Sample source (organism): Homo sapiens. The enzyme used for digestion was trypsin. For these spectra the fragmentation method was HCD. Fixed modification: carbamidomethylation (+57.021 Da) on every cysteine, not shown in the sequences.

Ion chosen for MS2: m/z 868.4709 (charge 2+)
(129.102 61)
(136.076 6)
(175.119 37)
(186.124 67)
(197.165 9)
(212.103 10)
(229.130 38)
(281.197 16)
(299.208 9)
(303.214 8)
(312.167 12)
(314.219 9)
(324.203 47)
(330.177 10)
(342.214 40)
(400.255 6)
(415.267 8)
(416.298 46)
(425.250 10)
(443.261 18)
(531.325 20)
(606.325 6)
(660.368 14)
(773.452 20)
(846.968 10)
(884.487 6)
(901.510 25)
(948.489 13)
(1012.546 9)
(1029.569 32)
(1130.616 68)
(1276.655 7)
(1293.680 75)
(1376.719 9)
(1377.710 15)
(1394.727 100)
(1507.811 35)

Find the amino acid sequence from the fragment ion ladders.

Precursor neutral mass is 1734.927 Da (m/z 868.4709, charge state 2+).

Reading from the C-terminal end, the y series starts at water plus a proton (19.018):
y1 175.119: +156.101 = R
y2 303.214: +128.095 = K
y3 416.298: +113.084 = L/I
y4 531.325: +115.027 = D
y5 660.368: +129.043 = E
y6 773.452: +113.084 = L/I
y7 901.510: +128.058 = Q
y8 1029.569: +128.059 = Q
y9 1130.616: +101.047 = T
y10 1293.680: +163.064 = Y
y11 1394.727: +101.047 = T
y12 1507.811: +113.084 = L/I
The gap from the last y ion to the whole peptide (MH+) is 228.12, which corresponds to tentatively D + L/I, or E + V, order unknown

b series, N-terminal end first, starting from the mass of a proton (1.007):
b2 229.130: +228.123 = tentatively D + L/I, or E + V, order unknown
b3 342.214: +113.084 = L/I
b4 443.261: +101.047 = T
b5 606.325: +163.064 = Y

What the steps support is <228.123>LTYTQQLEDLKR; they leave the rest open. L stands for leucine or isoleucine, which have the same mass.

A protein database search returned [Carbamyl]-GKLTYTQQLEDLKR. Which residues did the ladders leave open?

Gap 228.123 -> [Carbamyl]-GK (228.122)
Peptide mass: 1734.926 Da (calculated).

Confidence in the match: 99%
Peak annotations: 175.119 y1; 303.214 y2; 416.298 y3; 531.325 y4; 660.368 y5; 773.452 y6; 901.510 y7; 1029.569 y8; 1130.616 y9; 1293.680 y10; 1394.727 y11; 1507.811 y12; 229.130 b2; 342.214 b3; 443.261 b4; 606.325 b5; 884.487 y7-NH3; 1012.546 y8-NH3; 1276.655 y10-NH3; 1376.719 y11-H2O; 1377.710 y11-NH3; 212.103 b2-NH3; 324.203 b3-H2O; 425.250 b4-H2O; 314.219 a3; 415.267 a4; 136.076 Y immonium